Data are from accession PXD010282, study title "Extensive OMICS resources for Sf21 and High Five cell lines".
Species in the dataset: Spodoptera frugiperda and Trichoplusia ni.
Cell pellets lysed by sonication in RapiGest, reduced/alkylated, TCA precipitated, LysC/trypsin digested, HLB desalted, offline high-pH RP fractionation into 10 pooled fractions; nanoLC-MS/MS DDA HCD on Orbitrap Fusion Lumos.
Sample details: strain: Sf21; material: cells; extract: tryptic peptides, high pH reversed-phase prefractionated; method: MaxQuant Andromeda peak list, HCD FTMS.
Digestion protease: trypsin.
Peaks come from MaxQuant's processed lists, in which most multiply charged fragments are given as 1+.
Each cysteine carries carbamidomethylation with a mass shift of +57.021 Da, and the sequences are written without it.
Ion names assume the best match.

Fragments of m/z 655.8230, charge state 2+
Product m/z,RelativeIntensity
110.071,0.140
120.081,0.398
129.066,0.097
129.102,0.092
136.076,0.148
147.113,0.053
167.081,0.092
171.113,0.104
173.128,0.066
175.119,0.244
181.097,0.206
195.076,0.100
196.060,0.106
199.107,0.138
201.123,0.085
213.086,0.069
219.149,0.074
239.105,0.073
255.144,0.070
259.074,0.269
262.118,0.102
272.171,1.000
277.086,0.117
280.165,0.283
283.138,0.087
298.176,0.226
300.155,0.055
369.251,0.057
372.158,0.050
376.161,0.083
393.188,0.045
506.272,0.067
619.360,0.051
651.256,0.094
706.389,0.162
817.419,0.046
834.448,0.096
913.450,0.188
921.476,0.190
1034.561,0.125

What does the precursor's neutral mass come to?
1309.631 Da, obtained as 2 × (m/z − 1.00728).

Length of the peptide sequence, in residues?
A total of 10 residues.

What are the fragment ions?
y1 +R 175.119; y2 +W(diox) 393.188; y3 +L 506.272; y4 +L 619.360; y5 +S 706.389; y6 +Q 834.448; y7 +S 921.476; y8 +L 1034.561; b2 +EM(ox) 277.086; y2-17 376.161; y6-17 817.419; b2-64 213.086; b2-18 259.074; b3-18 372.158

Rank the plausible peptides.
EM(ox)LSQSLLW(diox)R
Probability correct: 0.90

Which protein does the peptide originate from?
Protein real-time isoform X1 (LOC118269052, A0A9R0EKK4, Spodoptera frugiperda), residues 279 to 288; it is shared, with other genes numbering 2.

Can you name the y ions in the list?
y1, y2, y3, y4, y5, y6, y7 and y8.